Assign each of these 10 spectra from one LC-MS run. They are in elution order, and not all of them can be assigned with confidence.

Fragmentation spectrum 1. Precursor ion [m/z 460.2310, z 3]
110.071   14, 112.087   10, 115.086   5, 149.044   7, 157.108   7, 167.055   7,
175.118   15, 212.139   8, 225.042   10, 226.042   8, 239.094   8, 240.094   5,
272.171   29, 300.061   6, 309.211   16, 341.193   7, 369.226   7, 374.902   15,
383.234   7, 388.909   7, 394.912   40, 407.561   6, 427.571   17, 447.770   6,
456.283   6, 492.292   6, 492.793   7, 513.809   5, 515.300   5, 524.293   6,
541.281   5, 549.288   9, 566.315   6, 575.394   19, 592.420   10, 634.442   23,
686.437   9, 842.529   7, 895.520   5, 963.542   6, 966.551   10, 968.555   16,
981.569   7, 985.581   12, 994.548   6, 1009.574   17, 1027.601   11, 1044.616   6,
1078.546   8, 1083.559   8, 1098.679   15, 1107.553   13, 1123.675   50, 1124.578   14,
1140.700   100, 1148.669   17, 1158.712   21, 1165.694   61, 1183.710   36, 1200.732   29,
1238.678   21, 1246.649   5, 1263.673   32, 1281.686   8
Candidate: unidentified

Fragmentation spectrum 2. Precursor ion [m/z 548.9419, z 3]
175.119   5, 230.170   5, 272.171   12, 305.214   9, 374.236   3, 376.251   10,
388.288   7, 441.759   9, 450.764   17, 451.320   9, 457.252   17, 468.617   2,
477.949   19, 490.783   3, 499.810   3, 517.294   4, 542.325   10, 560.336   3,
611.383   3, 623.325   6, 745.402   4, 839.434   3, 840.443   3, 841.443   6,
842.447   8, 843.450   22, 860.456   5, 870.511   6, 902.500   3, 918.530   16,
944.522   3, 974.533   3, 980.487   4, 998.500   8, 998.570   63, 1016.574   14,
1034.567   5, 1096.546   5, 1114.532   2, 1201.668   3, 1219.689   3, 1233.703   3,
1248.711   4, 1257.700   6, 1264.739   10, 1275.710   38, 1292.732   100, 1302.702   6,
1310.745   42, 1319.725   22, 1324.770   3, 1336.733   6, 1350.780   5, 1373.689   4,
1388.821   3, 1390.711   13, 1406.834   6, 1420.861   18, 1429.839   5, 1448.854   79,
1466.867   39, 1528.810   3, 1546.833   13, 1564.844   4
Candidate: not identified

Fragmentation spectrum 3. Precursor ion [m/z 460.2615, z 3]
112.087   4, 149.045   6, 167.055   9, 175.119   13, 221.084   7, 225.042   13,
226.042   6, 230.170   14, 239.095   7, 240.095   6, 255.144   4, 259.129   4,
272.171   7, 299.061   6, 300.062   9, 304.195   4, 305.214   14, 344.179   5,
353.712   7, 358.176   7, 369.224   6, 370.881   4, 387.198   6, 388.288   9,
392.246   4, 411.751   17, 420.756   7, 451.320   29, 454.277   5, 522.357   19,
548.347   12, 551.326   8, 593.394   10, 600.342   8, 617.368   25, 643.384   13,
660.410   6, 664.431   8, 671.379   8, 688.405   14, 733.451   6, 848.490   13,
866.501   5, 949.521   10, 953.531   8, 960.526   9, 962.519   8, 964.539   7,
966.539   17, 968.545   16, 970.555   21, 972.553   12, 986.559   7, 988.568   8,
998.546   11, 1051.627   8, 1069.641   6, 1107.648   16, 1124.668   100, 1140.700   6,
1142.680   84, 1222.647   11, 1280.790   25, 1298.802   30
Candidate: [TMTpro]-SRS[Phospho]AAAK[TMTpro], secure, 99%
Calculated mass: 1377.7627 Da
Backbone bonds with an ion: 6 of 6
Protein's organism: Mus musculus
Peak identities: 451.320 = y1, 617.368 = b3-H3PO4, 522.357 = y2, 688.405 = b4-H3PO4, 305.214 = whole tag, 548.347 = b2, 593.394 = y3, 664.431 = y4, 358.176 = b3++, 733.451 = y5-H3PO4, 112.087 = imm(R-NH3), 392.246 = b1

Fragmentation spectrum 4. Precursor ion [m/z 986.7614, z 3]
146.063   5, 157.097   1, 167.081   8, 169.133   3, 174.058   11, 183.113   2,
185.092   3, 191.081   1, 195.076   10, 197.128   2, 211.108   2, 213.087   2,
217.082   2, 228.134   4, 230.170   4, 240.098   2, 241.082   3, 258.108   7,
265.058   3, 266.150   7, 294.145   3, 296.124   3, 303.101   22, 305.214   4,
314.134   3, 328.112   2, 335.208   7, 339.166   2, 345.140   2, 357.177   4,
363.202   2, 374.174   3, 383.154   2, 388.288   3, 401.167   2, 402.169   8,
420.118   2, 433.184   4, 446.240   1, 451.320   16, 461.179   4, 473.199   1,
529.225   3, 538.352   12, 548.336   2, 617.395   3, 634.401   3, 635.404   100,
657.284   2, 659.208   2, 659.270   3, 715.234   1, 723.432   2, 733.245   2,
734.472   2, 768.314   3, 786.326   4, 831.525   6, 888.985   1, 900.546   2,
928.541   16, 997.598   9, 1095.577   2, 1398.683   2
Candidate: [Acetyl]-MEVQESGC[Carbamidomethyl]DPSESGAQEPS[Phospho]PVPSK[TMTpro], probable, 90%
Calculated mass: 2957.2632 Da
Backbone bonds with an ion: 10 of 23
Protein's organism: Mus musculus
Peak identities: 635.404 = y3, 303.101 = b2, 451.320 = y1, 538.352 = y2, 174.058 = b1, 997.598 = y7-H3PO4, 402.169 = b3, 167.081 = internal-PS-H2O, 258.108 = internal-QE, 831.525 = y5, 146.063 = a1, 461.179 = internal-PS[Phospho]PV, 228.134 = internal-VQ, 357.177 = internal-EVQ, 305.214 = whole tag, 265.058 = internal-PS[Phospho], 659.270 = b5, 169.133 = internal-PV-CO, 529.225 = internal-PSESGA, 185.092 = internal-PS, 374.174 = a3, 296.124 = internal-PSE-H2O, 314.134 = internal-PSE, 617.395 = y3-H2O, 1095.577 = y7, 197.128 = internal-PV, 240.098 = internal-QE-H2O, 339.166 = internal-EVQ-H2O, 401.167 = internal-PSES, 734.472 = y4, 213.087 = internal-DP, 345.140 = internal-QES, 420.118 = internal-SGC[Carbamidomethyl]D, 217.082 = internal-ES, 900.546 = y6-H3PO4, 157.097 = internal-PS-CO

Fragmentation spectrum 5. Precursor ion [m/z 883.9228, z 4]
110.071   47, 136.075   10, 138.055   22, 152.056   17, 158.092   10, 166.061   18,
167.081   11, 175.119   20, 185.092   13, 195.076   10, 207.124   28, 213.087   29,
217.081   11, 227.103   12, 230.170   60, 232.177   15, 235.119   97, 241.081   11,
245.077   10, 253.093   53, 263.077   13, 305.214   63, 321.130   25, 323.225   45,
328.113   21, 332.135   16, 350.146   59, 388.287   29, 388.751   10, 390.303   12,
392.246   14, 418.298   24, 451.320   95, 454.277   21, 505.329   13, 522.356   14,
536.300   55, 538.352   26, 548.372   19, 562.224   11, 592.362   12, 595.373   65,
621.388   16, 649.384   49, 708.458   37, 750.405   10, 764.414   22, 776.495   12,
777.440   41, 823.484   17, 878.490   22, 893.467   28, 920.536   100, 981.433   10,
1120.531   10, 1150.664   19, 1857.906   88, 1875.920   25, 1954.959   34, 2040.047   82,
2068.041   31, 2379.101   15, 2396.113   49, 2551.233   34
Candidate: [TMTpro]-SSGLQTPEC[Carbamidomethyl]LS[Phospho]REGS[Phospho]PIPHDPDLGSK[TMTpro], favoured, 75%; [TMTpro]-SSGLQT[Phospho]PEC[Carbamidomethyl]LSREGS[Phospho]PIPHDPDLGSK[TMTpro], outside chance, 10%
The peaks do not settle the modification site.
Protein's organism: Mus musculus
Peak identities, taking the likeliest candidate: 920.536 = y6, 451.320 = y1, 595.373 = y3, 305.214 = whole tag, 350.146 = internal-PHD, 536.300 = b3, 649.384 = b4, 110.071 = imm(H), 777.440 = b5, 708.458 = y4, 538.352 = y2, 878.490 = b6, 328.113 = internal-DPD, 823.484 = y5, 621.388 = a4, 392.246 = b1, 562.224 = internal-PHDPD

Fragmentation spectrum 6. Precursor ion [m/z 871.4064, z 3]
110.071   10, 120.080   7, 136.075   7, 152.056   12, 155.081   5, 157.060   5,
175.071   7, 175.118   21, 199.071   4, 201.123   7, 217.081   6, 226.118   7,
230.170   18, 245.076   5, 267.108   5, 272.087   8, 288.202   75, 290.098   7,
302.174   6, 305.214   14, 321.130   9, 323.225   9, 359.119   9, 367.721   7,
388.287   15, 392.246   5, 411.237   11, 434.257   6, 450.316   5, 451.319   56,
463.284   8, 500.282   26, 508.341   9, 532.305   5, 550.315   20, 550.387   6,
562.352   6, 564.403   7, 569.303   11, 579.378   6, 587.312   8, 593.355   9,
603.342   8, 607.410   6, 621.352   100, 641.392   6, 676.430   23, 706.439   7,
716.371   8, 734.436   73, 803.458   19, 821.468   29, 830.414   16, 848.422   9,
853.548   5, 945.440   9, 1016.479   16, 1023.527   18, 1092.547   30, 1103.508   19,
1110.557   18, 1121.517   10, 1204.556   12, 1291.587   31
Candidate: [TMTpro]-SASAISSDSISTSADNFS[Phospho]PDLR, secure, 99%
Calculated mass: 2611.1975 Da
Backbone bonds with an ion: 11 of 21
Protein's organism: Mus musculus
Peak identities: 621.352 = b4, 288.202 = y2, 734.436 = b5, 1291.587 = y12-H3PO4, 1092.547 = b9-H2O, 821.468 = b6, 500.282 = y4, 175.118 = y1, 550.315 = b3, 1103.508 = y10-H3PO4, 803.458 = b6-H2O, 1110.557 = b9, 1023.527 = b8, 830.414 = y7-H3PO4, 1016.479 = y9-H3PO4, 305.214 = whole tag, 1204.556 = y11-H3PO4, 569.303 = y5-H3PO4, 593.355 = a4, 945.440 = y8-H3PO4, 716.371 = y6-H3PO4, 272.087 = internal-SSD-H2O, 603.342 = b4-H2O, 463.284 = b2, 706.439 = a5, 175.071 = internal-SS, 290.098 = internal-SSD, 120.080 = imm(F), 201.123 = internal-IS, 532.305 = b3-H2O, 157.060 = internal-SS-H2O, 392.246 = b1

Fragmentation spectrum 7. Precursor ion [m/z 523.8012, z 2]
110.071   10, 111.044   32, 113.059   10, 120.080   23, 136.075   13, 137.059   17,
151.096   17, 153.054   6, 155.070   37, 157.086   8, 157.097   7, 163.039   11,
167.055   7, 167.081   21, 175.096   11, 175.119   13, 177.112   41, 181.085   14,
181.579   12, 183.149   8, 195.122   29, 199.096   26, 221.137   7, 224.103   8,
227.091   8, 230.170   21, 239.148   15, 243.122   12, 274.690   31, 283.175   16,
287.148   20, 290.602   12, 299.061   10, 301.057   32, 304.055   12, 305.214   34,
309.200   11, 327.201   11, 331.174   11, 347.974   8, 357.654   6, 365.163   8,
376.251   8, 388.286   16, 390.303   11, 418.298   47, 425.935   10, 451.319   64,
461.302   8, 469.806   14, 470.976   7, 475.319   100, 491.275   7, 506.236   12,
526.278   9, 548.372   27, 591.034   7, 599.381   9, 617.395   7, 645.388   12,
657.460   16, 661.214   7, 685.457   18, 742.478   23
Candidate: no confident match

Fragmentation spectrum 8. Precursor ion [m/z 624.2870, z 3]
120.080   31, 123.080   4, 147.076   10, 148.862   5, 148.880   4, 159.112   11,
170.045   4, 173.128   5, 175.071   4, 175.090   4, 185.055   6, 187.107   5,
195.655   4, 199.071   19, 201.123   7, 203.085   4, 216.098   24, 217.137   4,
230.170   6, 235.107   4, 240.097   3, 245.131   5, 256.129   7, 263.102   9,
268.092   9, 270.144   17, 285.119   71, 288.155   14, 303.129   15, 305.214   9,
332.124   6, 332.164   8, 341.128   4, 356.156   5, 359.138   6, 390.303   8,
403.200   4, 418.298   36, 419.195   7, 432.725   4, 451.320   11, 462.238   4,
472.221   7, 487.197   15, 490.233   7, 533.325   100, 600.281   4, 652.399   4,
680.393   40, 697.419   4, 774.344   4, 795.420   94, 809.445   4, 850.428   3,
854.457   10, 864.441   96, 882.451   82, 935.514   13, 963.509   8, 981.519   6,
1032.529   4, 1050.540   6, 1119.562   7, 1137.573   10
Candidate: [TMTpro]-IDFDSVSSIMASS[Phospho]Q, favoured, 80%; [TMTpro]-IDFDSVSSIMAS[Phospho]SQ, outside chance, 15%
The peaks do not settle the modification site.
Protein's organism: Mus musculus
Peak identities, taking the likeliest candidate: 533.325 = b2, 864.441 = b5-H2O, 795.420 = b4, 882.451 = b5, 680.393 = b3, 418.298 = b1, 120.080 = imm(F), 216.098 = y2-H3PO4, 270.144 = internal-SSI-H2O, 303.129 = y3-H3PO4, 288.155 = internal-SSI, 159.112 = internal-SV-CO, 854.457 = a5, 1137.573 = b8-H2O, 147.076 = y1, 263.102 = internal-DF, 305.214 = whole tag, 390.303 = a1, 963.509 = b6-H2O, 332.164 = internal-SIM, 201.123 = internal-SI, 419.195 = internal-SSIM, 981.519 = b6, 1050.540 = b7-H2O, 173.128 = internal-SI-CO, 187.107 = internal-SV, 245.131 = internal-IM, 235.107 = internal-DF-CO, 203.085 = internal-MA, 403.200 = internal-SIMA, 175.071 = internal-SS, 652.399 = a3, 217.137 = internal-IM-CO, 175.090 = internal-MA-CO

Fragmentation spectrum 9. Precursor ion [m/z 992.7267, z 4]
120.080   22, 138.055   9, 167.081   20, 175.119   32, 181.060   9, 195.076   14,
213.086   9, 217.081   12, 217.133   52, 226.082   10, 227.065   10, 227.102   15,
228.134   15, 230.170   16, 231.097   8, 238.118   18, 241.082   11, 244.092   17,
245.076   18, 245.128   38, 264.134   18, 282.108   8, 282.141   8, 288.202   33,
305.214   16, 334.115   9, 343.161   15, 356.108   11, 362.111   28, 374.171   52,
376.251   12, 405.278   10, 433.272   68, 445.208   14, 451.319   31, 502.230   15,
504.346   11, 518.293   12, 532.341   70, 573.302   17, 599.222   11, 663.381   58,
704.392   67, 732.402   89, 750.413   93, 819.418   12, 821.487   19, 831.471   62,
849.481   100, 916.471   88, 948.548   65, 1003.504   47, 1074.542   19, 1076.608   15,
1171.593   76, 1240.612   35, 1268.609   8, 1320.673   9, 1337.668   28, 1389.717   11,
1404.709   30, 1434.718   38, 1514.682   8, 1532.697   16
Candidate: [TMTpro]-QVMSVVQDEESGLPFEAGVEPPS[Phospho]PASPDSVTELR, secure, 99%
Calculated mass: 3966.8771 Da
Backbone bonds with an ion: 18 of 33
Protein's organism: Mus musculus
Peak identities: 849.481 = b5, 750.413 = b4, 732.402 = b4-H2O, 916.471 = y8, 1171.593 = y11, 532.341 = b2, 433.272 = b1, 704.392 = y6, 948.548 = b6, 831.471 = b5-H2O, 663.381 = b3, 217.133 = internal-PF-CO, 374.171 = internal-PFE, 1003.504 = y9, 1434.718 = y14-H3PO4, 245.128 = internal-PF, 1240.612 = y12-H3PO4, 288.202 = y2, 175.119 = y1, 362.111 = internal-PPS[Phospho], 1337.668 = y13-H3PO4, 120.080 = imm(F), 1074.542 = y10, 821.487 = a5, 245.076 = internal-DE, 244.092 = internal-QD, 305.214 = whole tag, 1532.697 = y14, 502.230 = internal-PFEAG, 1076.608 = b7, 227.102 = internal-EP, 228.134 = internal-VQ, 343.161 = internal-VQD, 445.208 = internal-PFEA, 518.293 = y4, 819.418 = y7, 217.081 = internal-ES, 504.346 = a2, 405.278 = a1, 227.065 = internal-DE-H2O, 1320.673 = b9, 213.086 = internal-PD, 231.097 = internal-TE, 1514.682 = y14-H2O

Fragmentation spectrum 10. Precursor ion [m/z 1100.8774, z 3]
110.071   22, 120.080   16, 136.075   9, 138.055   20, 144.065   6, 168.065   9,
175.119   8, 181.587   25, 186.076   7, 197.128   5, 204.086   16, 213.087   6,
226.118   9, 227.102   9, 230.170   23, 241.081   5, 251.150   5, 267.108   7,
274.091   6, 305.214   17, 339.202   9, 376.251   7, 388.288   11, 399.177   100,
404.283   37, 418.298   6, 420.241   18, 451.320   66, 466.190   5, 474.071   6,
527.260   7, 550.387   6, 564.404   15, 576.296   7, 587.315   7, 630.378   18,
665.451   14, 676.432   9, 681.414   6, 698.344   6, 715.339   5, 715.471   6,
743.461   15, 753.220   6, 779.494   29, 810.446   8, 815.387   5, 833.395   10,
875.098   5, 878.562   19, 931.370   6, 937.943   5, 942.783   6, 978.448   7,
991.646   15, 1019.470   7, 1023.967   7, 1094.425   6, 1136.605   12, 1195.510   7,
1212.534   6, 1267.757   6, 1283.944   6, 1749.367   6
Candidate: [TMTpro]-DSS[Phospho]QEYTDSTGIDLHEFLVNTLK[TMTpro], favoured, 65%; [TMTpro]-DS[Phospho]SQEYTDSTGIDLHEFLVNTLK[TMTpro], outside chance, 30%
The peaks do not settle the modification site.
Peak identities, taking the likeliest candidate: 451.320 = y1, 779.494 = y4, 110.071 = imm(H), 878.562 = y5, 420.241 = b1, 305.214 = whole tag, 120.080 = imm(F), 991.646 = y6, 564.404 = y2, 665.451 = y3, 833.395 = b5-H3PO4, 136.075 = imm(Y), 527.260 = internal-LHEF, 576.296 = b3-H3PO4, 1212.534 = b8-H3PO4, 931.370 = b5, 1267.757 = y8

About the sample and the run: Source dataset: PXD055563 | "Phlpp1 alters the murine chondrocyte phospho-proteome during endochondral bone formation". Origin (species): Mus musculus. Digestion: trypsin. Data were collected on Orbitrap Fusion Lumos.